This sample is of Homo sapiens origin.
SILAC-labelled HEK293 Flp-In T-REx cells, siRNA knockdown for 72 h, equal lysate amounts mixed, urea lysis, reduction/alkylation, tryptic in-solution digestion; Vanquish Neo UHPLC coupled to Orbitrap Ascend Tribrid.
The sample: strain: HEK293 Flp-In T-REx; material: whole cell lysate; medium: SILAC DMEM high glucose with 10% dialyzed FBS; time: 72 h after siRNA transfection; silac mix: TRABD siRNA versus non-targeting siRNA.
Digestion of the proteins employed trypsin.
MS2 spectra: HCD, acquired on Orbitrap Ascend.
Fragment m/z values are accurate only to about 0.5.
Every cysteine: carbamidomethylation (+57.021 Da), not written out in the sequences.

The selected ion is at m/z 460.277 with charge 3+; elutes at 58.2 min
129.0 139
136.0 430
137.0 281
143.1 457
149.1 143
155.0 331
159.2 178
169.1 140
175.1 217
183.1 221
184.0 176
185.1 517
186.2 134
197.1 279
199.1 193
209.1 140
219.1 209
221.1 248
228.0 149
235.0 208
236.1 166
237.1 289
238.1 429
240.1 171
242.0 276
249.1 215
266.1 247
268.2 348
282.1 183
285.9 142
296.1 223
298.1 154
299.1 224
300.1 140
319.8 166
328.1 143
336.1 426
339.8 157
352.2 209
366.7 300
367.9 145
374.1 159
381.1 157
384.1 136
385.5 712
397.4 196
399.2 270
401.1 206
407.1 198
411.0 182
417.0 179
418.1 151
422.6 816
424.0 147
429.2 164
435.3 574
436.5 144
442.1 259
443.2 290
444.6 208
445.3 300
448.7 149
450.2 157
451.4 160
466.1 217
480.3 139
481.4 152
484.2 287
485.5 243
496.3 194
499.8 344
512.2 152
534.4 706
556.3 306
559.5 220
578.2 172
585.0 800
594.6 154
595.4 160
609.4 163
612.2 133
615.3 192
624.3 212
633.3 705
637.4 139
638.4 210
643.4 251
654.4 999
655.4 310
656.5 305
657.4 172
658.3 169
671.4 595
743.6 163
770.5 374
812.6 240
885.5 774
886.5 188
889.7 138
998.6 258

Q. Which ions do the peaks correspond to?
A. 185.1 -> y1 | 435.3 -> y3 | 534.4 -> y4 | 671.4 -> y5 | 770.5 -> y6 | 385.5 -> y6^2 | 885.5 -> y7 | 443.2 -> y7^2 | 998.6 -> y8 | 499.8 -> y8^2 | 556.3 -> y9^2 | 585.0 -> y10^2 | 633.3 -> y11^2 | 422.6 -> y11^3 | 268.2 -> b3 | 609.4 -> b6 | 654.4 -> y5-NH3 | 240.1 -> a3 | 436.5 -> y3 M+1 | 655.4 -> y5-NH3 M+1 | 886.5 -> y7 M+1

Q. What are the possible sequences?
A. LPGLIDVHVHLR[+10.0083] - 99%

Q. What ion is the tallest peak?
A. Peak m/z 654.4 -> y5-NH3: the last 5 residues (HVHLR), charge 1+ after loss of ammonia.

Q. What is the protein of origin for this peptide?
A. Multifunctional protein CAD (CAD, P27708), residues 1464 to 1475.

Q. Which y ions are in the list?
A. y1, y3, y4, y5, y6, y7, y8, y9, y10 and y11.

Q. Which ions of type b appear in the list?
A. b3 and b6.